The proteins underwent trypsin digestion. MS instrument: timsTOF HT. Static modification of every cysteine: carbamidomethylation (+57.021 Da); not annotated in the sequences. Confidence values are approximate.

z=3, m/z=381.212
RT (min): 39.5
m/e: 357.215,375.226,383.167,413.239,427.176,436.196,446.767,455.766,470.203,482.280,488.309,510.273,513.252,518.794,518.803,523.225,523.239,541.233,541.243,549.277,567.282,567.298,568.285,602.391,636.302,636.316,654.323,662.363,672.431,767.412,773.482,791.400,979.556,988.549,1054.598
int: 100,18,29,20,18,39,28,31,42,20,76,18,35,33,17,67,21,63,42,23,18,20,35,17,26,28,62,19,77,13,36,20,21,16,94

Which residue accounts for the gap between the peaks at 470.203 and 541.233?
The two peaks differ by 71.030; this matches alanine (A), residue mass 71.037.

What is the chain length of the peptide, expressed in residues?
Its length is 11 residues.

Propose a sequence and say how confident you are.
SGSHTALIEVK
Assignment confidence: confident, 99%

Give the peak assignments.
375.226 [y3], 488.309 [y4], 672.431 [y6], 773.482 [y7], 455.766 [y8(2+)], 1054.598 [y10], 470.203 [b5], 541.233 [b6], 654.323 [b7], 767.412 [b8], 357.215 [y3-18], 446.767 [y8-18(2+)], 979.556 [y9-18], 518.794 [y10-18(2+)], 523.225 [b6-18], 636.316 [b7-18], 383.167 [int(GSHT)]

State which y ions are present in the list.
y3, y4, y6, y7, y8 and y10.

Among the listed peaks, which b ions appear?
b5, b6, b7 and b8.